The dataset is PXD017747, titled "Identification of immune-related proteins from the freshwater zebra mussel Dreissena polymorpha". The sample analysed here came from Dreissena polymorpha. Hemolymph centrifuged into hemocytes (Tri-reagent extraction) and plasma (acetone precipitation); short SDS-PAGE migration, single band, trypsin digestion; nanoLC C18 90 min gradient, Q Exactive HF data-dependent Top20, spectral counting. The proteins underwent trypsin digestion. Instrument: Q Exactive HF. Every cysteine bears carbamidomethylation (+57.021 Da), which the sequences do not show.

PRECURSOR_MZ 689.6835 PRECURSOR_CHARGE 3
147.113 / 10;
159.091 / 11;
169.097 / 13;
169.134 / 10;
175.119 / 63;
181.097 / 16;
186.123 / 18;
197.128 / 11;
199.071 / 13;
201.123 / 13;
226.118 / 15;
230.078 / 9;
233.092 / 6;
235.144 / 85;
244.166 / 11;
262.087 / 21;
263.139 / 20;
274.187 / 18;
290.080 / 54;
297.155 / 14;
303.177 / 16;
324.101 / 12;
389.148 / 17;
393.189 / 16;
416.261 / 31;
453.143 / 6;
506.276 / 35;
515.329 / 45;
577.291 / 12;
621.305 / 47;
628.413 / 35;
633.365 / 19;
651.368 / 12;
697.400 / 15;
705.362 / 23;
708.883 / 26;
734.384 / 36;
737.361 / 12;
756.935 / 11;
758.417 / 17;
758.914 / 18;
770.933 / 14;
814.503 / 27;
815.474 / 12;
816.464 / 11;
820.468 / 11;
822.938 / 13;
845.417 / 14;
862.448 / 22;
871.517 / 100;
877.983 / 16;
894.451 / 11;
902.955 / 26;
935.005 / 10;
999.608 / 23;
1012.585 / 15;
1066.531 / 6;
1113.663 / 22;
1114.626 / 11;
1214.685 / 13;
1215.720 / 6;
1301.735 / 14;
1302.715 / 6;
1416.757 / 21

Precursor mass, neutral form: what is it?
Take the m/z, subtract 1.00728, multiply what remains by 3, and you get 2066.029 Da.

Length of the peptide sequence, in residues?
Residue count: 17.

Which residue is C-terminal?
Arginine, symbol R.

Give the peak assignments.
immonium W: 159.091
y1: 175.119
int(KG): 186.123
a2: 235.144
b2: 263.139
y2: 303.177
int(YC): 324.101
int(CN(deam)L): 389.148
y3: 416.261
y4: 515.329
y5: 628.413
y11++: 651.368
y12++: 708.883
y14++: 822.938
y7: 871.517
y15++: 902.955
y8: 999.608
y11: 1301.735
y12: 1416.757

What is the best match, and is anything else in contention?
#1 VYCN(deam)LDSTNKGWIVIQR [95%]

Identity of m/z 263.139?
The peak at m/z 263.139 is the ion b2, which here means the first 2 residues (VY), charge 1+.

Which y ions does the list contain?
y1, y2, y3, y4, y5, y7, y8, y11, y12, y14 and y15.

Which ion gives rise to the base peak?
m/z 871.517 = y7; the last 7 residues (GWIVIQR), charge 1+.

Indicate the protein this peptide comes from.
Fibrinogen C-terminal domain-containing protein (DPMN_184959, A0A9D4DKJ0), residues 374 to 390 (other genes whose proteins hold it: 1).